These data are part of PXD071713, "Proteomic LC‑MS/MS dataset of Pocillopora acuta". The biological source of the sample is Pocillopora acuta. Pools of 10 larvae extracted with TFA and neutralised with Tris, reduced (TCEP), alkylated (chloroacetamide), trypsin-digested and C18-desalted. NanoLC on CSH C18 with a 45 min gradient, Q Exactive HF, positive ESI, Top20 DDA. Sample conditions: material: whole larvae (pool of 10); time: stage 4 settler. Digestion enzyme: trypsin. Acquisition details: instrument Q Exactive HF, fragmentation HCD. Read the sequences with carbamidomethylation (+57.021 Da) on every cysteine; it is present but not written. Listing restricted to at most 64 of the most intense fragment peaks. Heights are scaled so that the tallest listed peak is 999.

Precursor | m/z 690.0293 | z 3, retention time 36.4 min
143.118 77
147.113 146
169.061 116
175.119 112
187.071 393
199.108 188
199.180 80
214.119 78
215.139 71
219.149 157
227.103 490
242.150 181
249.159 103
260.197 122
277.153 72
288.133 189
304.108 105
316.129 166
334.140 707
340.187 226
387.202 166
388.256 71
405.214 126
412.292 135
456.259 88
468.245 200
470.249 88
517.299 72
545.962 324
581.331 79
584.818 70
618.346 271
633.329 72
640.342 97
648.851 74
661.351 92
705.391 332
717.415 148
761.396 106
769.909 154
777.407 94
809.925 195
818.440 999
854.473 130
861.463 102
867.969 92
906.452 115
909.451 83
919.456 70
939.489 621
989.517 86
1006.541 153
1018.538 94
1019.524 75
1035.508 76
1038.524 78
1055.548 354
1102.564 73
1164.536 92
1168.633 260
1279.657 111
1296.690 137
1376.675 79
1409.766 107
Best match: EGFVPELQLNSHVTEQLK
Estimated probability: 0.99
Modifications: none | Chemical formula: C92H146N24O30 | Theoretical neutral mass: 2067.0637 Da | Explained intensity: 64% | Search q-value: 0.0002 | Residues the ladder does not order: E1-G2, N10-S11
Annotation:
143.118 77 ?
147.113 146 y1
169.061 116 b2-H2O
175.119 112 ?
187.071 393 b2
199.108 188 int PE-CO
199.180 80 ?
214.119 78 ?
215.139 71 ?
219.149 157 ?
227.103 490 int PE
242.150 181 int LQ
249.159 103 ?
260.197 122 y2
277.153 72 ?
288.133 189 ?
304.108 105 ?
316.129 166 b3-H2O
334.140 707 b3
340.187 226 int PEL
387.202 166 ?
388.256 71 y3
405.214 126 ?
412.292 135 ?
456.259 88 ?
468.245 200 int PELQ
470.249 88 ?
517.299 72 y4
545.962 324 ?
581.331 79 int PELQL
584.818 70 y10(2+)
618.346 271 y5
633.329 72 ?
640.342 97 y11-NH3(2+)
648.851 74 y11(2+)
661.351 92 ?
705.391 332 y12(2+)
717.415 148 y6
761.396 106 y13-NH3(2+)
769.909 154 y13(2+)
777.407 94 ?
809.925 195 y14-NH3(2+)
818.440 999 y14(2+)
854.473 130 y7
861.463 102 ?
867.969 92 y15(2+)
906.452 115 ?
909.451 83 ?
919.456 70 ?
939.489 621 ?
989.517 86 ?
1006.541 153 ?
1018.538 94 ?
1019.524 75 ?
1035.508 76 ?
1038.524 78 y9-NH3
1055.548 354 y9
1102.564 73 ?
1164.536 92 ?
1168.633 260 y10
1279.657 111 y11-NH3
1296.690 137 y11
1376.675 79 ?
1409.766 107 y12